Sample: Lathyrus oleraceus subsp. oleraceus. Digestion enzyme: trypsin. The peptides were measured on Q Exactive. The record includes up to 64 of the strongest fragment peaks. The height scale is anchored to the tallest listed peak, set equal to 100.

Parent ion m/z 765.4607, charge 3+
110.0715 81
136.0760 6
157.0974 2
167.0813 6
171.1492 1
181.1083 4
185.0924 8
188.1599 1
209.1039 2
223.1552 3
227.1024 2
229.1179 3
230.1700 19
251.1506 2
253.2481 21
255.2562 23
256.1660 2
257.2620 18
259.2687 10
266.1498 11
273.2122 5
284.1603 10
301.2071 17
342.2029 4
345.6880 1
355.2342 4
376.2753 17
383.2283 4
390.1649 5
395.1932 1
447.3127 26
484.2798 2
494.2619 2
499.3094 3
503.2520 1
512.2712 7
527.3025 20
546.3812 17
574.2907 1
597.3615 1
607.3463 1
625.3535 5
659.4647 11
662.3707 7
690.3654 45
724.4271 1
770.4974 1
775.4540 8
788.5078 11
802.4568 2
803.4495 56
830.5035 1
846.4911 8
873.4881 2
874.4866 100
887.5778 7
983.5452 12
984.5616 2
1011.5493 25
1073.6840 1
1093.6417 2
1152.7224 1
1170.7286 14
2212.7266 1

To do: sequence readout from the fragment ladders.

Neutral mass 2293.360 Da (precursor m/z 765.4607, 3+).

Reading the y ions from the C-terminus, with water plus a proton (19.018) as the start:
y1 376.2753: +357.2575 = K(+229.16)
y2 447.3127: +71.0374 = A
y3 546.3812: +99.0685 = V
y4 659.4647: +113.0835 = L/I
y5 788.5078: +129.0431 = E
y6 887.5778: +99.0700 = V
y8 1073.6840: +186.1062 = possibly S + V
y9 1170.7286: +97.0446 = P
Beyond the last y ion, up to the whole peptide (MH+): 1123.64 = residues left unassigned

From a start of one proton (1.007), the b ions read from the N-terminal end:
b1 301.2071: +300.1998 = A with the terminal +229.16
b3 527.3025: +226.0954 = possibly E + P
b4 690.3654: +163.0629 = Y
b5 803.4495: +113.0841 = L/I
b6 874.4866: +71.0371 = A
b7 1011.5493: +137.0627 = H

Between the cleavages of b 1011.5493 and y 1170.7286, by the precursor mass: 113.10 = L/I

Putting the steps together: (tmt)-A<226.0954>YLAHLP<186.1062>VELVAK(tmt). This is not a full sequence. Leu and Ile weigh the same, so both are written L.

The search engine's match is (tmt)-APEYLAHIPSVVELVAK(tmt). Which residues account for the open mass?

The gap of 226.0954 is PE, calculated 226.095.
The gap of 186.1062 is SV, calculated 186.100.
Its calculated mass is 2293.345 Da, and the precursor gives 2293.360.

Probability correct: 99%
Annotated peaks:
376.2753,y1
447.3127,y2
546.3812,y3
659.4647,y4
788.5078,y5
887.5778,y6
1073.6840,y8
1170.7286,y9
301.2071,b1
527.3025,b3
690.3654,b4
803.4495,b5
874.4866,b6
1011.5493,b7
770.4974,y5-H2O
1152.7224,y9-H2O
273.2122,a1
499.3094,a3
662.3707,a4
775.4540,a5
846.4911,a6
983.5452,a7
157.0974,int(PS-CO)
167.0813,int(PS-H2O)
181.1083,int(AH-CO)
185.0924,int(PS)
209.1039,int(AH)
223.1552,int(HI-CO)
227.1024,int(PE)
229.1179,int(VE)
251.1506,int(HI)
266.1498,int(PSV-H2O)
284.1603,int(PSV)
342.2029,int(VEL)
383.2283,int(PSVV)
390.1649,int(PEY)
503.2520,int(PEYL)
512.2712,int(PSVVE)
574.2907,int(PEYLA)
625.3535,int(PSVVEL)
110.0715,Imm-H
136.0760,Imm-Y
230.1700,intact tag